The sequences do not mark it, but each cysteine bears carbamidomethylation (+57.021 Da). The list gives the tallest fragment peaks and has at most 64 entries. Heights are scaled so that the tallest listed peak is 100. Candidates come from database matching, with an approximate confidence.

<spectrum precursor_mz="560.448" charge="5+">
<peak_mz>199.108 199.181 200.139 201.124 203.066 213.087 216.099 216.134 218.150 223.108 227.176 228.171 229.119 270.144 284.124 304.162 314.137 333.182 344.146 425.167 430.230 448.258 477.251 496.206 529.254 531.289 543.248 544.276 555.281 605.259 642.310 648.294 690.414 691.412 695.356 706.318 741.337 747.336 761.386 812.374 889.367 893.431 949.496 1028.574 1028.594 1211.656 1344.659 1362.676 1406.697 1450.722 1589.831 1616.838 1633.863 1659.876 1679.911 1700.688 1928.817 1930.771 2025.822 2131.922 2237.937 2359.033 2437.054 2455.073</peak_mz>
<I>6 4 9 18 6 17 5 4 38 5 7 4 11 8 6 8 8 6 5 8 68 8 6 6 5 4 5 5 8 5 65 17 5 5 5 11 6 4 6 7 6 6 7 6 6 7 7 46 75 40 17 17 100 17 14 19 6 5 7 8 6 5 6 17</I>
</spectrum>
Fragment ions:
m/z 218.15: y2
m/z 430.23: y4
m/z 642.31: y6
m/z 2455.07: y21
m/z 229.12: b2
m/z 344.15: b3
m/z 889.37: b15^2
m/z 200.14: y2-H2O
m/z 2437.05: y21-H2O
m/z 2025.82: b17-H2O
m/z 201.12: a2
m/z 284.12: int(PDA)
m/z 314.14: int(DPT)
m/z 425.17: int(PDPD)
m/z 496.21: int(PDPDA)
Peptide call: IDDPTDSKPEDWDKPEHIPDPDAK with a calcium ion in place of two protons (+37.947 Da) (unlocalised) [40%] / something else [60%]

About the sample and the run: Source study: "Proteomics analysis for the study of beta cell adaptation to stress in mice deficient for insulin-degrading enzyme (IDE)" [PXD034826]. Source species: Mus musculus. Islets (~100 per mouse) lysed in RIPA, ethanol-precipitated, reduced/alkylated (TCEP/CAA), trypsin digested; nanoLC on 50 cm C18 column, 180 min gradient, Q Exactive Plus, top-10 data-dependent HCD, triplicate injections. Conditions of this sample: strain: NOD; material: pancreatic islets. The peptides result from digestion with trypsin. Processing: isotope clusters collapsed and converted to charge 1; other peaks left as measured.